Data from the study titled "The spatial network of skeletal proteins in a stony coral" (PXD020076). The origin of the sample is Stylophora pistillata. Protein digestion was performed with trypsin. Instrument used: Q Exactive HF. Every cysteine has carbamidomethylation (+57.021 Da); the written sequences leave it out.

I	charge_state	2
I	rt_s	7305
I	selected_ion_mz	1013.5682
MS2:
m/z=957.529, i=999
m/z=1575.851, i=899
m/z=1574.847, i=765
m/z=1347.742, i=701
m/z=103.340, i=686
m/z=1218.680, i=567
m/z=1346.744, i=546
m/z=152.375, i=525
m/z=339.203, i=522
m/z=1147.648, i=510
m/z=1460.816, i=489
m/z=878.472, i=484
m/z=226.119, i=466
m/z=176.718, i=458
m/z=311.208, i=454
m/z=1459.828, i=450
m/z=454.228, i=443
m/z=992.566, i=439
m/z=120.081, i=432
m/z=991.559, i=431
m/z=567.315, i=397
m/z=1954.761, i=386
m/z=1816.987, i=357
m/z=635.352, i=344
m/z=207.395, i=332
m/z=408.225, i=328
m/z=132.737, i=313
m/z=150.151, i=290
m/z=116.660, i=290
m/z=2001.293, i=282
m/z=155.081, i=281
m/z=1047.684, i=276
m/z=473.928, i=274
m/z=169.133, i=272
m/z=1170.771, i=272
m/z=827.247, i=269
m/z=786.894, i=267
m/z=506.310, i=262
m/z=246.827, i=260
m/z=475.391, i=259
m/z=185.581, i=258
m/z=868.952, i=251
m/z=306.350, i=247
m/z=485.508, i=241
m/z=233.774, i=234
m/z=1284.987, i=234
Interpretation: IPGAIDLQAK(+27.99)LTAAEALFR
Conf.: 90%
Modifications: formylation on K10; Calculated monoisotopic mass: 2025.1259 Da; Error: -2.0 ppm; Intensity explained: 49%; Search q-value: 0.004; Source protein: Hemicentin-1 (HMCN1, A0A2B4SKM3); Species: Stylophora pistillata; Residues whose order the peaks leave open: I1-A4, T12-A14, A16-R19
Peak identities: immonium F (120.081), internal PGA (226.119), a(4) (311.208), b(4) (339.203), internal PGAID (454.228), y(4) (506.310), b(6) (567.315), y(5) (635.352), y(8) (878.472), y(9) (991.559), y(9) isotope (992.566), y(10) (1147.648), y(11) (1218.680), y(12) (1346.744), y(12) isotope (1347.742), y(13) (1459.828), y(14) (1574.847), y(14) isotope (1575.851)